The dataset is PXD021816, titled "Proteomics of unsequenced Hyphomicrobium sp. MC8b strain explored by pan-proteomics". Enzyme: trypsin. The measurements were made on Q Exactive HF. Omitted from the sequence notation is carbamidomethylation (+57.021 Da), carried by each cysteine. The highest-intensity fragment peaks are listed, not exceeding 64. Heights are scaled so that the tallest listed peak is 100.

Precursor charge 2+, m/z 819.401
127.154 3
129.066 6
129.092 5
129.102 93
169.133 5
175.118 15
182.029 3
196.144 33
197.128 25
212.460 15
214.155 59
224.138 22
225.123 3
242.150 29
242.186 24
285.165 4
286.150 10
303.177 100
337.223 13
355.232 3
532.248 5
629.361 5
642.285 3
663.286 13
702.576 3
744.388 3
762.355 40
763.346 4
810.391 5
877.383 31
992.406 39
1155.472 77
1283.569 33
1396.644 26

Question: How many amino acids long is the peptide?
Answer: Residue count: 13.

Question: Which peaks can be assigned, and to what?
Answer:
175.118	y1
214.155	a2
224.138	b2-H2O
225.123	b2-NH3
242.150	b2
242.186	internal-LK
285.165	y2-H2O
286.150	y2-NH3
303.177	y2
337.223	b3-H2O
355.232	b3
532.248	y4
629.361	b5-NH3
642.285	y10²⁺
663.286	y5
744.388	b6-NH3
762.355	y6
810.391	precursor-H2O²⁺
877.383	y7
992.406	y8
1155.472	y9
1283.569	y10
1396.644	y11

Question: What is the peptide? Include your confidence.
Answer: QILKYDDVMNDQR - almost certain, 99%

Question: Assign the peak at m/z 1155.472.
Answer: Assignment for m/z 1155.472: y9, i.e. the last 9 residues (YDDVMNDQR), charge 1+.

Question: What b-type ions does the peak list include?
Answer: b2 and b3.

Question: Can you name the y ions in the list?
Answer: y1, y2, y4, y5, y6, y7, y8, y9, y10 and y11.

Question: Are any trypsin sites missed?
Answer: n = 1; after K4.